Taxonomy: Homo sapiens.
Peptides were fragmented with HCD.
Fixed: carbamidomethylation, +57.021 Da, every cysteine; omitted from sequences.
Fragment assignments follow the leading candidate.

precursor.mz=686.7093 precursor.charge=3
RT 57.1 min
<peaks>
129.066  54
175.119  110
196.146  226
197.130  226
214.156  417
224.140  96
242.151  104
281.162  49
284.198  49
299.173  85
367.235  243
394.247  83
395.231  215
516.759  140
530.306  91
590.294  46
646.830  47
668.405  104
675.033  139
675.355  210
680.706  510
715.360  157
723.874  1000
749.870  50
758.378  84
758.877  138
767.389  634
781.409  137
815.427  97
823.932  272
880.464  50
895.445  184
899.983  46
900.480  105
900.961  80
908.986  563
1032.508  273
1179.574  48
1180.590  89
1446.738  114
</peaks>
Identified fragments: [(723.87, "y12^2+"), (767.39, "y13^2+"), (908.99, "y16^2+"), (680.71, "prec-H2O^3+"), (214.16, "a2"), (1032.51, "y8"), (823.93, "y14^2+"), (395.23, "b4-NH3"), (895.45, "y7"), (715.36, "y12-NH3^2+"), (516.76, "y8^2+"), (758.88, "y13-NH3^2+"), (781.41, "y6"), (1446.74, "y12"), (175.12, "y1"), (242.15, "b2"), (224.14, "b2-H2O"), (530.31, "y4"), (299.17, "b3"), (758.38, "y13-H2O^2+"), (394.25, "b4-H2O"), (284.20, "int(IGL)"), (281.16, "b3-H2O"), (1179.57, "y9"), (646.83, "y10^2+"), (590.29, "y9^2+"), (899.98, "y16-H2O^2+")]
Sequence: QIGLLSPGLFHNNHNLQR
Posterior probability: 99%
Competing matches: -
Modified residues: none | Monoisotopic mass: 2057.0919 Da | Precursor mass error: +6.9 ppm | Protein: Leucine-rich repeat-containing protein 15 (LRRC15, Q8TF66) | Location: 232-249 | Residues whose order the peaks leave open: Q1-I2, P7-G8, N13-H14, N15-Q17